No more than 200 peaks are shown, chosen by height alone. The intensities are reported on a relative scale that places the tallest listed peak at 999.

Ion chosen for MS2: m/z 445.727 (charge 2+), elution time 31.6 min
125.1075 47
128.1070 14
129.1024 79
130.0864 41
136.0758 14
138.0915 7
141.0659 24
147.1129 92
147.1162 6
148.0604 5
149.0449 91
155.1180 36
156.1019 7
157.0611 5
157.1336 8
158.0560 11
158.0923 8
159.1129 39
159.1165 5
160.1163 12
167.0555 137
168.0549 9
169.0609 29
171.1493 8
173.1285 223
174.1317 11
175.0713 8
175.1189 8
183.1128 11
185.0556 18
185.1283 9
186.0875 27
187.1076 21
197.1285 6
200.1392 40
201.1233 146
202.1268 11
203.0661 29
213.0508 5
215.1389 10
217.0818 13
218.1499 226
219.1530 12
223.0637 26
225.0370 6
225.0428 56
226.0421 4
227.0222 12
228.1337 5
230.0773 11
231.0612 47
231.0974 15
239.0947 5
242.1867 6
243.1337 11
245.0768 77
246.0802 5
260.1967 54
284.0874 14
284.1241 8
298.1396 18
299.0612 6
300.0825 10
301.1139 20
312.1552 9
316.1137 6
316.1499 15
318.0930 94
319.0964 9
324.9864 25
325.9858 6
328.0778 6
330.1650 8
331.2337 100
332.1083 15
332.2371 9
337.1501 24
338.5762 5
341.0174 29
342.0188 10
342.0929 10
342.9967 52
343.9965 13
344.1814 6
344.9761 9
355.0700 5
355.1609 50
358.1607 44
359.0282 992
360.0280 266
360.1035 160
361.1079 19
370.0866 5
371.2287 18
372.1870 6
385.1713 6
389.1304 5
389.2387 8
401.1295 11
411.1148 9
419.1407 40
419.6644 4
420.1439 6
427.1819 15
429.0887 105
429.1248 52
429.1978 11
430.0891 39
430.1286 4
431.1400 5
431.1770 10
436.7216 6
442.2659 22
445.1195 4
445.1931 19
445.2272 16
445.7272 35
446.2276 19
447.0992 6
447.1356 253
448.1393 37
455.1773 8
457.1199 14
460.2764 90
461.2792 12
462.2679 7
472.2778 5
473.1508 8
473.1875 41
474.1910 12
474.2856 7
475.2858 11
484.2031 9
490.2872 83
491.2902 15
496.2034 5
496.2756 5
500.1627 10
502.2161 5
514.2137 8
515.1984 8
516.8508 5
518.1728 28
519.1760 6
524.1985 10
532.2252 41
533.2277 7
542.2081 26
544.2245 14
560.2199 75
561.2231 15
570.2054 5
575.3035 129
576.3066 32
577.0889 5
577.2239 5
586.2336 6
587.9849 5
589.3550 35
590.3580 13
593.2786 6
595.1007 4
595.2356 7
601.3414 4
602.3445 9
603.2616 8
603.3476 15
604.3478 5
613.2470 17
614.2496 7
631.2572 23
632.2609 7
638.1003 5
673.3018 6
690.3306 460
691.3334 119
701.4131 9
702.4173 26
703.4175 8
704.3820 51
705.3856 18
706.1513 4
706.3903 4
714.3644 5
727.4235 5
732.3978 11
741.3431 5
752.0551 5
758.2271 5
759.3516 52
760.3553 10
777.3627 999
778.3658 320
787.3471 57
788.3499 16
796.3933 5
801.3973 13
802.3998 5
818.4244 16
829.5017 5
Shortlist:
1. LSDDEIAK - 0.99
Mods: none; Molecular formula: C37H63N9O16; Monoisotopic mass: 889.4393 Da; Backbone bonds with an ion: 7 of 7; Source protein: isocitrate lyase (CHLRE_06g282800v5, A8J244); Location: 311-318; Precursor neutral mass: 889.439 Da; Order taken from the database: none
Peak identities: 147.11 y1 +K, 218.15 y2 +A, 331.23 y3 +I, 460.28 y4 +E, 575.30 y5 +D, 690.33 y6 +D, 777.36 y7 +S, 201.12 b2 +LS, 316.15 b3 +D, 431.18 b4 +D, 560.22 b5 +E, 673.30 b6 +I, 129.10 y1-H2O, 130.09 y1-NH3, 200.14 y2-H2O, 442.27 y4-H2O, 759.35 y7-H2O, 183.11 b2-H2O, 298.14 b3-H2O, 542.21 b5-H2O, 173.13 a2, 532.23 a5, 436.72 precursor-H2O²⁺, 445.73 precursor²⁺, 157.13 int. IA-CO, 175.07 int. SD-CO, 185.06 int. SD-H2O, 185.13 int. IA, 203.07 int. SD, 215.14 int. EI-CO, 217.08 int. DE-CO, 231.06 int. DD, 243.13 int. EI, 245.08 int. DE, 300.08 int. SDD-H2O, 318.09 int. SDD, 342.09 int. DDE-H2O, 358.16 int. DEI, 360.10 int. DDE, 429.20 int. DEIA, 447.14 int. SDDE, 473.19 int. DDEI, 174.13 a2 13C, 202.13 b2 13C, 219.15 y2 13C, 246.08 int. DE 13C, 319.10 int. SDD 13C, 332.24 y3 13C, 361.11 int. DDE 13C, 446.23 precursor²⁺ 13C, 448.14 int. SDDE 13C, 461.28 y4 13C, 474.19 int. DDEI 13C, 533.23 a5 13C, 561.22 b5 13C, 576.31 y5 13C, 691.33 y6 13C, 760.36 y7-H2O 13C, 778.37 y7 13C

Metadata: Taxon: Chlamydomonas reinhardtii. Experimental condition: material: soluble secretome of mating gametes; extract: SDS-PAGE gel slice, tryptic digest. The proteins were cleaved with trypsin. What were the spectra measured on? Orbitrap Fusion.